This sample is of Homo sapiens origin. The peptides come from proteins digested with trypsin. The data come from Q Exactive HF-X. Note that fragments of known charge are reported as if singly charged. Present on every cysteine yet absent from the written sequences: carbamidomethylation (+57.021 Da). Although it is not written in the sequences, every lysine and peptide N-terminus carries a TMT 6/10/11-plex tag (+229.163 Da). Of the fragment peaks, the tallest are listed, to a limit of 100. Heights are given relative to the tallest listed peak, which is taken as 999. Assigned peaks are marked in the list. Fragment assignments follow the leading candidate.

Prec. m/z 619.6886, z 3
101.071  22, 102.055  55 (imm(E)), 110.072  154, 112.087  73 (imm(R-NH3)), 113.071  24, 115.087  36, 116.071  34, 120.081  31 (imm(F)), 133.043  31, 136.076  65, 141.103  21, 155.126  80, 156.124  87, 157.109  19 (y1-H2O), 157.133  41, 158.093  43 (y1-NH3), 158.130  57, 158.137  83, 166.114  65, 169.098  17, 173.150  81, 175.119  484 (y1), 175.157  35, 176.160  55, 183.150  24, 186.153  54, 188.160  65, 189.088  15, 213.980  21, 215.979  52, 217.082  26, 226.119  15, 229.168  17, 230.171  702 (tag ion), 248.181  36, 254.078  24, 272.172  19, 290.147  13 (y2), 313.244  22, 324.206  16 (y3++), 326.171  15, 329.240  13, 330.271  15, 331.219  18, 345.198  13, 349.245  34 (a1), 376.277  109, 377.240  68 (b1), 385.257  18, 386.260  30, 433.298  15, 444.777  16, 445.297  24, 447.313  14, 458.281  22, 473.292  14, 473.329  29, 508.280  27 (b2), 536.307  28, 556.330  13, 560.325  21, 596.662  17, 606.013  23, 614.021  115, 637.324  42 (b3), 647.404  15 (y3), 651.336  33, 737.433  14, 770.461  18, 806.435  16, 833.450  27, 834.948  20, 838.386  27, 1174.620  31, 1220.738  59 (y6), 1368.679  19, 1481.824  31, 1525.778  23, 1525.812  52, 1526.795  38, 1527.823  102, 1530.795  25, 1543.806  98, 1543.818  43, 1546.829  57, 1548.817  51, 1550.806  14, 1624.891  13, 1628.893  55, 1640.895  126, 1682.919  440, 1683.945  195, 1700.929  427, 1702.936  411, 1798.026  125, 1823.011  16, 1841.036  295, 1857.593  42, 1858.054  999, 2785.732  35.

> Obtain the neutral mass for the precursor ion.
First m/z − 1.00728, then × 3: 1856.044 Da.

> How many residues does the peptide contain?
9 residues long.

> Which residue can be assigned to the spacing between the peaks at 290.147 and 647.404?
The distance between the peaks is 357.257, which fits the residue mass of lysine (K) with a TMT 6/10/11-plex tag, 357.258.

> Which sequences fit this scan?
FMESKEKDR
How sure: 99%

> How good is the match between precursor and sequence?
Expected m/z 619.6884; deviation +0.3 ppm.

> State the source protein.
Squalene synthase (FDFT1, P37268), residues 111 to 119.